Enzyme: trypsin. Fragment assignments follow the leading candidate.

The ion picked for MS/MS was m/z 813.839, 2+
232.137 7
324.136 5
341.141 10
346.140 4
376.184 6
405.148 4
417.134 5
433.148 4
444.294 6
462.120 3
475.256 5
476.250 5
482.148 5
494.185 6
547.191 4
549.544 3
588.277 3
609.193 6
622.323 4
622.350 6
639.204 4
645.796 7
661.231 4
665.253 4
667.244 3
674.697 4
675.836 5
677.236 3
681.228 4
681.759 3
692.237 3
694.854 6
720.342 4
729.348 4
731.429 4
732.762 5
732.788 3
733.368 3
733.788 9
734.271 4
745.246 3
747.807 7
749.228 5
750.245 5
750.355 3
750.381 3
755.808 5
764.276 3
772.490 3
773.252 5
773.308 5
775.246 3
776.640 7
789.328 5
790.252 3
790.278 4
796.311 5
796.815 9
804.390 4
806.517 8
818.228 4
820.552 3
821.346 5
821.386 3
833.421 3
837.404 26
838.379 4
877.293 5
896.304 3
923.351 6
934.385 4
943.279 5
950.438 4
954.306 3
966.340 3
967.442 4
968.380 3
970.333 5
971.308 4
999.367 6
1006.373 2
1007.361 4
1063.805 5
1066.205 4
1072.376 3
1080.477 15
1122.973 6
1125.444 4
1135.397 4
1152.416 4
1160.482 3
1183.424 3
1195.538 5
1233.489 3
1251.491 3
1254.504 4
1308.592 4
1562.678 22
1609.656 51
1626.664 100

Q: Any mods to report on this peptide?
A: Yes. Modification list: oxidation on M1.

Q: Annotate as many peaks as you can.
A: 376.184 [y3] | 475.256 [y4] | 622.323 [y5] | 750.381 [y6] | 837.404 [y7] | 1080.477 [y9] | 1308.592 [y11] | 433.148 [b4] | 547.191 [b5] | 661.231 [b6] | 790.278 [b7] | 877.293 [b8] | 1152.416 [b10] | 1251.491 [b11] | 645.796 [y11-H2O++] | 773.252 [b7-NH3] | 1135.397 [b10-NH3] | 1233.489 [b11-H2O]

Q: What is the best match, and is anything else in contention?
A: M(ox)GNNNNESQFVDNK
Conf.: near certain
Close rivals: none close